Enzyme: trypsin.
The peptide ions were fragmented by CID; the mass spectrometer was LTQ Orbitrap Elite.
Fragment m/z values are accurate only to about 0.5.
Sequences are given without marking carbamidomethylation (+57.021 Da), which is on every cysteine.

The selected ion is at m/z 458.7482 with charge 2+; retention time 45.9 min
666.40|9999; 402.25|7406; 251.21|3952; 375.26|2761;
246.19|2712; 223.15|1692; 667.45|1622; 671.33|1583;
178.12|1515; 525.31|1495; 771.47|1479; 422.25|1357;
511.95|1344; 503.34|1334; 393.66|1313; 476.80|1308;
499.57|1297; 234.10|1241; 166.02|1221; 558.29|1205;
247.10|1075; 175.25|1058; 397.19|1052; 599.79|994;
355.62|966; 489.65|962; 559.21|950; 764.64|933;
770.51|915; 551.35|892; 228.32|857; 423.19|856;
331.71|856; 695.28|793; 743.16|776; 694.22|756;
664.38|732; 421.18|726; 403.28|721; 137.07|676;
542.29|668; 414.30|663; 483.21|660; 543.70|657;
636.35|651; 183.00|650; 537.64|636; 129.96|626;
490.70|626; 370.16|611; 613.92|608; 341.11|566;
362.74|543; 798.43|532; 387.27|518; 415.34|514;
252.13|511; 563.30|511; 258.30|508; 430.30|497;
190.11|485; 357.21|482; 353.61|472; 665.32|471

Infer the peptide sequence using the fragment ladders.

The precursor ion at m/z 458.7482 carries charge 2+, so its neutral mass is 915.482 Da.

The y series is read from the C-terminus and starts from water plus a proton (19.018):
y2 246.19: +227.17 = possibly A + R, or K/Q + V, or L/I + N
y3 375.26: +129.07 = E
y4 503.34: +128.08 = K/Q
y5 666.40: +163.06 = Y
From the last y ion to the intact peptide (MH+): 250.09 = possibly H + L/I, or S + Y

Take a proton (1.007) as the start and read the b series from the N-terminus:
b2 251.21: +250.20 = possibly H + L/I, or S + Y
b3 414.30: +163.09 = Y
b4 542.29: +127.99 = K/Q
b5 671.33: +129.04 = E
b6 770.51: +99.18 = V
Remainder from the last b ion to MH+ minus water: 127.97 = K/Q

Together the steps give (250.20 Da)Y(K/Q)EV(K/Q), with each open stretch written as its mass.

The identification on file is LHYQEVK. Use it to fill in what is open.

LH accounts for the 250.20 gap (calc. 250.143).
The whole peptide comes to 915.481 Da, against 915.482 measured.

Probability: 99%
Identified fragments: 666.40 -> y5 | 402.25 -> y6²⁺ | 251.21 -> b2 | 375.26 -> y3 | 246.19 -> y2 | 223.15 -> a2 | 667.45 -> y5 M+1 | 671.33 -> b5 | 525.31 -> b4-NH3 | 503.34 -> y4 | 770.51 -> b6 | 542.29 -> b4 | 414.30 -> b3 | 357.21 -> y3-H2O